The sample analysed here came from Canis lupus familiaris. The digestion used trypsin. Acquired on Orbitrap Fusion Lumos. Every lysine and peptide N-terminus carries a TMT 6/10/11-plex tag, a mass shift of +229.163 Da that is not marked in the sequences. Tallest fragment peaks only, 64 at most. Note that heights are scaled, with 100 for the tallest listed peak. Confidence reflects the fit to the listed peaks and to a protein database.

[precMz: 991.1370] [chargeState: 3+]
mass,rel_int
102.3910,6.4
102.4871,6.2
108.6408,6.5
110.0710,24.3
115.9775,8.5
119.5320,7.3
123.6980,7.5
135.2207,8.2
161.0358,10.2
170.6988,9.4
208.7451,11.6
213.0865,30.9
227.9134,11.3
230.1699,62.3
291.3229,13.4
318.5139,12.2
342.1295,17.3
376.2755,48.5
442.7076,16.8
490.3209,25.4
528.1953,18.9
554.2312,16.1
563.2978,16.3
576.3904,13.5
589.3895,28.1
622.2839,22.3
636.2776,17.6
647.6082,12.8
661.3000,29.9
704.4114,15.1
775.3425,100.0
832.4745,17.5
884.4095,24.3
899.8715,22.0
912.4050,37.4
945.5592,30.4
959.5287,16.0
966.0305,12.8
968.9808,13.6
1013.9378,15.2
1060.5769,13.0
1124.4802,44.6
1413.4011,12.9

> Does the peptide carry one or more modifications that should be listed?
No modifications to list.

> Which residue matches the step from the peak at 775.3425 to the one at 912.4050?
With a residue mass of 137.0589, histidine (H) matches the gap of 137.0625.

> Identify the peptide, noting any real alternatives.
- DGSGDNHPDFPEDADIDLQDVNK (prob. 0.99)

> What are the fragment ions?
y1 (376.28), y2 (490.32), y3 (589.39), y4 (704.41), y5 (832.47), y6 (945.56), y7 (1060.58), b5 (661.30), b6 (775.34), b7 (912.41), b9 (1124.48), b10++ (636.28), b15++ (899.87), b17++ (1013.94), b9-NH3++ (554.23), a7 (884.41), int PD (213.09), int PED (342.13), int PEDAD (528.20), imm(H) (110.07), tag ion (230.17)

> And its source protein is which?
Peptidyl-prolyl cis-trans isomerase D (A0A8C0MBF7), residues 196 to 218.

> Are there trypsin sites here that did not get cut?
There are none.

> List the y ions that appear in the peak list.
y1, y2, y3, y4, y5, y6 and y7.

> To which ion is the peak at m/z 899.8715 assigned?
The peak at m/z 899.8715 belongs to b15++, i.e. the first 15 residues (DGSGDNHPDFPEDAD), charge 2+.